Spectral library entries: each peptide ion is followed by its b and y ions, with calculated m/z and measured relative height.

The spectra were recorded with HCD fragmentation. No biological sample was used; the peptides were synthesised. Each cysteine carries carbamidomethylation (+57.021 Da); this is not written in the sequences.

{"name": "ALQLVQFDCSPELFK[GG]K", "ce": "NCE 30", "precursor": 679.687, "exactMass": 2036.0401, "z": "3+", "mz": [147.11,185.13,313.19,389.25,426.27,438.25,525.34,536.32,561.78,649.40,653.40,692.83,756.86,778.45,806.40,862.94,875.50,926.97,962.53,1122.56,1237.59,1384.66], "intensity": [38,33,59,33,27,62,18,32,7,31,7,13,11,16,17,8,100,15,22,20,23,18], "ann": ["y1","b2","b3","y2","b4","y6++","b5","y3","y8++","y4","b6","y10++","y11++","y5","y12++","y13++","y6","y14++","y7","y8","y9","y10"]}

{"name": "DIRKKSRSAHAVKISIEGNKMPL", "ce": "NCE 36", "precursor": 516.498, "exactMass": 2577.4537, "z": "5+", "mz": [132.10,229.15,360.20,393.90,417.57,442.77,450.60,467.27,486.29,488.29,493.30,513.31,521.81,530.99,560.00,590.34,597.70,625.86,640.71,659.35,659.72,675.39,697.73,739.44,740.43,788.40,795.98,839.50,960.56], "intensity": [14,100,7,19,12,1,8,6,1,4,12,5,2,20,19,16,9,15,3,7,5,29,5,16,11,2,3,2,1], "ann": ["y1","y2","y3","b10+++","b11+++","b7++","b12+++","y13+++","b8++","y4","b13+++","b4","b9++","b14+++","b15+++","b10++","b16+++","b11++","b17+++","y6","b18+++","b12++","b19+++","b13++","b20+++","y7","b14++","b15++","b17++"]}

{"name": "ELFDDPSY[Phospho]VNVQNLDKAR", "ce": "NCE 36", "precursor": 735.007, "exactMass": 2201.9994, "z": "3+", "mz": [175.12,243.13,246.16,374.25,390.20,472.27,489.28,529.29,578.83,602.36,700.34,716.40,743.86,792.38,844.46,849.90,907.41,943.53,1057.57,1156.64,1399.67,1486.70], "intensity": [31,44,18,52,3,3,34,10,5,22,16,59,17,100,68,11,4,31,79,54,5,4], "ann": ["y1","b2","y2","y3","b3","y8++","y4","y9++","y10++","y5","y11++","y6","y12++","y13++","y7","y14++","y15++","y8","y9","y10","y11","y12"]}

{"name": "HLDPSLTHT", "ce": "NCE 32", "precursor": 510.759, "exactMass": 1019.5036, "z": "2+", "mz": [120.07,251.15,257.12,328.17,358.17,366.18,382.70,442.23,451.23,471.26,550.26,558.29,655.34,663.35,764.39,770.37,883.45], "intensity": [8,100,68,2,26,63,2,7,11,5,10,4,77,18,41,38,17], "ann": ["y1","b2","y2","y6++","y3","b3","b7++","y8++","b8++","y4","b5","y5","y6","b6","b7","y7","y8"]}

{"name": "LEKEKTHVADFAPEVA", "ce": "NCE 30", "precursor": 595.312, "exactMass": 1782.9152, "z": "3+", "mz": [189.12,243.13,415.22,500.27,518.79,576.31,649.84,685.36,733.89,798.41,847.94,965.54,1036.58,1151.61,1298.67,1369.71], "intensity": [34,5,8,3,2,7,14,100,9,76,4,3,2,2,3,9], "ann": ["y2","b2","y4","b4","b9++","b10++","b11++","b12++","b13++","b14++","b15++","b8","b9","b10","b11","b12"]}

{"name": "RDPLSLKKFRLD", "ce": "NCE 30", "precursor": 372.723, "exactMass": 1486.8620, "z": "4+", "mz": [272.14,336.21,369.19,403.23,403.75,406.25,414.59,460.29,482.27,503.81,550.30,560.35,569.30,678.39,806.49], "intensity": [98,3,100,6,34,1,2,10,6,79,36,10,2,57,25], "ann": ["b2","y8+++","b3","y3","y6++","y10+++","b10+++","y7++","b4","y8++","y4","y9++","b5","y5","y6"]}

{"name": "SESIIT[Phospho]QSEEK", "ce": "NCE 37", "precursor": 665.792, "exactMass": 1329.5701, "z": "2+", "mz": [147.11,217.08,276.16,304.11,405.20,417.20,492.23,620.29,801.30,1114.50], "intensity": [39,100,21,61,8,6,43,17,7,6], "ann": ["y1","b2","y2","b3","y3","b4","y4","y5","y6","y9"]}

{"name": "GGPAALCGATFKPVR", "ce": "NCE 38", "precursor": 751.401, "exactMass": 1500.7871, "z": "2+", "mz": [175.12,212.10,274.19,283.14,354.18,371.24,438.26,467.26,499.34,518.27,574.82,610.33,627.29,646.40,694.38,747.45,818.49,875.51,1035.54,1148.62,1219.66,1290.70], "intensity": [27,48,2,32,44,36,2,5,10,8,2,5,2,10,3,18,10,61,100,64,39,13], "ann": ["y1","b3","y2","b4","b5","y3","y8++","b6","y4","y9++","y10++","y11++","b7","y5","y13++","y6","y7","y8","y9","y10","y11","y12"]}

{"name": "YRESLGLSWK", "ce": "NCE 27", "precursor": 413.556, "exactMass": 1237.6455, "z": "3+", "mz": [147.11,210.62,267.16,268.63,295.67,320.17,333.19,352.21,353.68,420.22,449.21,533.31,536.25,538.30,590.33,649.33,703.41,706.35,819.44], "intensity": [16,2,6,9,2,4,18,1,1,76,10,20,89,1,100,18,3,43,2], "ann": ["y1","y3++","y4++","b4++","y5++","b2","y2","y6++","b6++","y3","b3","y4","b4","y9++","y5","b5","y6","b6","b7"]}

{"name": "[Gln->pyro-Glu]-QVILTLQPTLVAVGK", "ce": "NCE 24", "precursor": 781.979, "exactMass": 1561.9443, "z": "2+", "mz": [147.11,204.13,303.20,324.19,374.24,437.28,456.78,473.31,513.32,538.32,563.85,586.39,620.39,651.41,676.93,687.44,779.47,784.49,912.55,1025.64,1126.68,1189.72,1239.77,1260.76], "intensity": [1,20,4,22,12,25,3,4,2,44,5,1,13,10,4,1,6,100,53,35,32,2,3,1], "ann": ["y1","y2","y3","b3","y4","b4","y9++","y5","y10++","b5","y11++","y6","y12++","b6","y13++","y7","b7","y8","y9","y10","y11","b11","y12","b12"]}

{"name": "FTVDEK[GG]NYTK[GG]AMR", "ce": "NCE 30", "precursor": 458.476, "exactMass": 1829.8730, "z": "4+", "mz": [175.12,207.12,249.12,306.16,310.17,360.69,377.20,442.23,463.22,499.25,509.25,528.26,619.33,620.32,684.84,720.38,742.35,763.37,883.45,997.49], "intensity": [41,5,53,35,16,22,100,17,12,4,4,3,50,34,5,47,20,3,18,19], "ann": ["y1","y4+++","b2","y2","y4++","y5++","y3","y6++","b4","y7++","b11+++","y11+++","y4","y8++","y9++","y5","y10++","b11++","y6","y7"]}

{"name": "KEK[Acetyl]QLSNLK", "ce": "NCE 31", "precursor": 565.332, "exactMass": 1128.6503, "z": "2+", "mz": [147.11,258.14,260.20,278.66,335.20,374.24,378.72,428.25,435.74,436.76,461.27,492.28,574.36,669.39,702.41,756.43,870.47,872.52,983.55,1001.56], "intensity": [74,12,37,3,6,19,4,18,3,8,44,15,37,27,35,19,77,82,51,100], "ann": ["y1","b2","y2","b4++","b5++","y3","b6++","b3","b7++","y7++","y4","b8++","y5","b5","y6","b6","b7","y7","b8","y8"]}

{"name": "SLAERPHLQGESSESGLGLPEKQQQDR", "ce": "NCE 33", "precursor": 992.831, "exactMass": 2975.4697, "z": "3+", "mz": [175.12,201.12,272.16,290.15,396.21,401.71,418.20,466.23,514.76,516.78,545.29,546.26,557.30,571.30,599.81,609.81,653.33,656.35,674.32,696.85,761.37,791.42,802.42,804.88,833.40,889.94,904.50,918.45,931.46,974.99,1028.51,1032.56,1089.58,1141.60,1198.62,1218.62,1311.70,1368.72,1392.69,1455.76,1521.73,1665.78], "intensity": [21,5,4,3,4,4,4,2,25,6,5,10,14,2,4,10,6,3,15,3,10,15,16,5,17,4,12,12,6,3,100,11,2,4,21,8,3,6,3,5,3,2], "ann": ["y1","b2","b3","y2","b7++","y6++","y3","y7++","y8++","b9++","b10++","y4","b5","y9++","y10++","b11++","b12++","y11++","y5","b13++","b14++","b7","y6","b15++","b16++","b17++","b8","b18++","y7","b19++","y8","b9","b10","y9","y10","b11","y11","y12","b13","y13","b14","b16"]}